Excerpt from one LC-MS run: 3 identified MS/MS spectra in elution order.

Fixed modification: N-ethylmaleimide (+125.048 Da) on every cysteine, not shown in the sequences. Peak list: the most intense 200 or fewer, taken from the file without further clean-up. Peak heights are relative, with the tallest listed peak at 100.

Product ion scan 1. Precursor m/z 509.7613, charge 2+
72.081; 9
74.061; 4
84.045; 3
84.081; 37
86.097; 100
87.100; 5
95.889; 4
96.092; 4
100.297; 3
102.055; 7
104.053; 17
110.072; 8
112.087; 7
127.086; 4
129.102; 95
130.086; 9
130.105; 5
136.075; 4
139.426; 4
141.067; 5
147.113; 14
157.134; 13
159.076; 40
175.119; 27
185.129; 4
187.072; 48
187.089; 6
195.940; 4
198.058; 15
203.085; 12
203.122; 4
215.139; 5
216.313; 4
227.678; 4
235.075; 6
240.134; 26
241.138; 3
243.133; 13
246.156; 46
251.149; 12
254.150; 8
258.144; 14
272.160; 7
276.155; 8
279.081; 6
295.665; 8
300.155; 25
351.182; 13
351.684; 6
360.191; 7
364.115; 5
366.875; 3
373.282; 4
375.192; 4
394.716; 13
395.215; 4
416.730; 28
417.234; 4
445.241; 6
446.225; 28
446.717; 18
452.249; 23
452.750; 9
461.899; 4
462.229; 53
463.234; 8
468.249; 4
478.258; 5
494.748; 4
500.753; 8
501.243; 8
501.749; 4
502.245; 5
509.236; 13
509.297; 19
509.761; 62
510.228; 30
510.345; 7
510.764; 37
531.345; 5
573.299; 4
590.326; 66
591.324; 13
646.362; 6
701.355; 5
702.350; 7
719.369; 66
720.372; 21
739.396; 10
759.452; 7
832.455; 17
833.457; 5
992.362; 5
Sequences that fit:
#1 DALEKSEAR (confidence 0.99)
Molecular formula: C41H71N13O17; Monoisotopic mass: 1017.5091 Da; Matched intensity: 62%
Ions assigned: 84.045 [immonium E-H2O], 84.081 [immonium K-NH3], 86.097 [immonium L/I], 87.100 [immonium L/I isotope], 102.055 [immonium E], 112.087 [immonium R-NH3], 157.134 [internal AL-CO], 159.076 [a2], 175.119 [y1], 185.129 [internal AL], 187.072 [b2], 215.139 [internal LE-CO], 240.134 [internal EK-H2O], 241.138 [internal EK-H2O isotope], 243.133 [internal LE], 246.156 [y2], 258.144 [internal EK], 272.160 [a3], 295.665 [y5++], 300.155 [b3], 351.182 [y6-H2O++], 351.684 [y6-H2O++ isotope], 360.191 [y6++], 416.730 [y7++], 417.234 [y7++ isotope], 452.249 [y8++], 452.750 [y8++ isotope], 462.229 [y4], 463.234 [y4 isotope], 500.753 [prec-H2O++], 501.243 [prec-NH3++], 501.749 [prec-NH3++ isotope], 509.761 [prec++], 573.299 [y5-NH3], 590.326 [y5], 701.355 [y6-H2O], 702.350 [y6-NH3], 719.369 [y6], 720.372 [y6 isotope], 832.455 [y7], 833.457 [y7 isotope]

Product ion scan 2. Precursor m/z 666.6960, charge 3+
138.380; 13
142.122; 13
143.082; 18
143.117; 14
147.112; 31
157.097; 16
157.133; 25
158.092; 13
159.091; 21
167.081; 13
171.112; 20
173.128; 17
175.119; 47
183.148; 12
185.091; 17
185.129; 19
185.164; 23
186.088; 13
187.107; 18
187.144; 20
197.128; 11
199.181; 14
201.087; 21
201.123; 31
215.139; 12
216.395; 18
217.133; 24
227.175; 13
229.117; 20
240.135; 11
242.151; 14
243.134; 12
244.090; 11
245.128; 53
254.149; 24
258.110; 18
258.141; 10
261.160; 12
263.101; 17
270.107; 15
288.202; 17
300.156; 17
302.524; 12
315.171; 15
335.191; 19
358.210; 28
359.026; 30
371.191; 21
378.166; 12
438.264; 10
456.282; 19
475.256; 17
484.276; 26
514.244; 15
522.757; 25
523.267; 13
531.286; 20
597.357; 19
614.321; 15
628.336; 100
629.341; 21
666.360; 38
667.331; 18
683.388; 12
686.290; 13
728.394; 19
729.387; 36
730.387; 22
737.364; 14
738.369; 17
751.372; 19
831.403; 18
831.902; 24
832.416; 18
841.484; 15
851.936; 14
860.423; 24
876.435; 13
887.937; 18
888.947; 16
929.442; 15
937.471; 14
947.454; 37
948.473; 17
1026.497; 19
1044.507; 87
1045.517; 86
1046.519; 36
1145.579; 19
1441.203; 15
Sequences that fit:
#1 LAADLLPFIPSMTPGEVAR (confidence 0.99)
Molecular formula: C91H148N22O26S; Monoisotopic mass: 1997.0656 Da; Matched intensity: 41%; Protein match: FAST kinase domain-containing protein 4 (Tbrg4, Q5M9G9); Species: Rattus norvegicus
Ions assigned: 157.133 [a2], 158.092 [y1-NH3], 175.119 [y1], 185.129 [b2], 300.156 [internal ADL], 358.210 [internal LPF], 371.191 [b4], 456.282 [a5], 484.276 [b5], 514.244 [y10-NH3++], 522.757 [y10++], 531.286 [y5], 597.357 [b6], 628.336 [y6], 629.341 [y6 isotope], 729.387 [y7], 730.387 [y7 isotope], 841.484 [b8], 860.423 [y8], 929.442 [y9-H2O], 947.454 [y9], 1026.497 [y10-H2O], 1044.507 [y10], 1045.517 [y10 isotope], 1046.519 [y10 2nd isotope]

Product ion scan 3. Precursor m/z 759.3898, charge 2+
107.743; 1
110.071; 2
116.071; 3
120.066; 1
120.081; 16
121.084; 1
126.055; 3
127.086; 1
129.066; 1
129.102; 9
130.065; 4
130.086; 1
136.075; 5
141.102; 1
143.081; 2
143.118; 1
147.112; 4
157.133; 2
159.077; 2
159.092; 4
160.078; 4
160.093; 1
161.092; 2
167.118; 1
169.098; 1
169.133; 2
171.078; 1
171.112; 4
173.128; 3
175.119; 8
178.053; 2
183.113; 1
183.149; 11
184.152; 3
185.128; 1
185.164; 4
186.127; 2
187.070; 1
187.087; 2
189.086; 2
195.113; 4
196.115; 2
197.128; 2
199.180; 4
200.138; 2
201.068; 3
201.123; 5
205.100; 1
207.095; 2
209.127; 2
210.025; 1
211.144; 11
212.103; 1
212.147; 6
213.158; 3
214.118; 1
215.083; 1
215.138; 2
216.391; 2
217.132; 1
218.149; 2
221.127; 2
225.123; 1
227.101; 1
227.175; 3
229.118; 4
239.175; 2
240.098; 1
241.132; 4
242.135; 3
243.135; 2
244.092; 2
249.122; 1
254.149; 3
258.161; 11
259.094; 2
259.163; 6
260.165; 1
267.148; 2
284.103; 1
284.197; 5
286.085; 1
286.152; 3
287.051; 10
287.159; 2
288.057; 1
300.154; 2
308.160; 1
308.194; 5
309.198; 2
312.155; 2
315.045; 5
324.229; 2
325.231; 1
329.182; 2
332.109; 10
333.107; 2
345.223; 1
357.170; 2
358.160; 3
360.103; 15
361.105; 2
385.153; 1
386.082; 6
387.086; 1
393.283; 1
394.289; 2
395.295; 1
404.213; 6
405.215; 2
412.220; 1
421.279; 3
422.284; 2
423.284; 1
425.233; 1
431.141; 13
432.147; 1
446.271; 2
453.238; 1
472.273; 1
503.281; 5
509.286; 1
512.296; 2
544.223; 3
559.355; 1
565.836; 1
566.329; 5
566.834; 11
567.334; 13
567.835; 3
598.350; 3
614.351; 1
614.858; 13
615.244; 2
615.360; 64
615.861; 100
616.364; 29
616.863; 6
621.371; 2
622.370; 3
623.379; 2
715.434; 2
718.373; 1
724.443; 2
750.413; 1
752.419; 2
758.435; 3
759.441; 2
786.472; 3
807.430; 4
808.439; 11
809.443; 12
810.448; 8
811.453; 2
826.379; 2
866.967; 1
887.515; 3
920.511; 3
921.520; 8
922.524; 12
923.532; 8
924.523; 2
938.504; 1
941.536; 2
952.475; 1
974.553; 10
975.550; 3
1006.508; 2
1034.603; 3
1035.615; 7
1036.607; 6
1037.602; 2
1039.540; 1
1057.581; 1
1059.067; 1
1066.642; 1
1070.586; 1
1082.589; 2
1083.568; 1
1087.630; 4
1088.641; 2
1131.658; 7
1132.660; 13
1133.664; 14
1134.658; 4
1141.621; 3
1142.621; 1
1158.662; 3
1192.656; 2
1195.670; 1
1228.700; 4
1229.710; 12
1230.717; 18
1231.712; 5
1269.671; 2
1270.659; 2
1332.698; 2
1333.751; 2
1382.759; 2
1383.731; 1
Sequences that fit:
#1 CMALSTAVLVGEAK (confidence 0.90)
Molecular formula: C65H112N16O21S2; Monoisotopic mass: 1516.7629 Da; Matched intensity: 14%; Protein match: Methylmalonate-semialdehyde/malonate-semialdehyde dehydrogenase [acylating], mitochondrial (Aldh6a1, Q02253); Species: Rattus norvegicus
Ions assigned: 129.102 [y1-H2O], 130.086 [y1-NH3], 147.112 [y1], 200.138 [y2-H2O], 201.068 [a1], 201.123 [y2-NH3], 218.149 [y2], 329.182 [y3-H2O], 332.109 [a2], 360.103 [b2], 361.105 [b2 isotope], 404.213 [y4], 405.215 [y4 isotope], 431.141 [b3], 432.147 [b3 isotope], 503.281 [y5], 544.223 [b4], 598.350 [y6-H2O], 715.434 [y7], 786.472 [y8], 887.515 [y9], 974.553 [y10], 975.550 [y10 isotope], 1087.630 [y11], 1088.641 [y11 isotope], 1158.662 [y12]

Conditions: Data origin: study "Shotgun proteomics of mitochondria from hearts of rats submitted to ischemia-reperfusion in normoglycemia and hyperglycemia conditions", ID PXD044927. Sample: Rattus norvegicus. The sample: material: cardiac mitochondria; treatment: ex vivo ischemia-reperfusion; medium: hyperglycemic Krebs-Henseleit buffer. Protein cleavage by trypsin. Acquired on Q Exactive HF.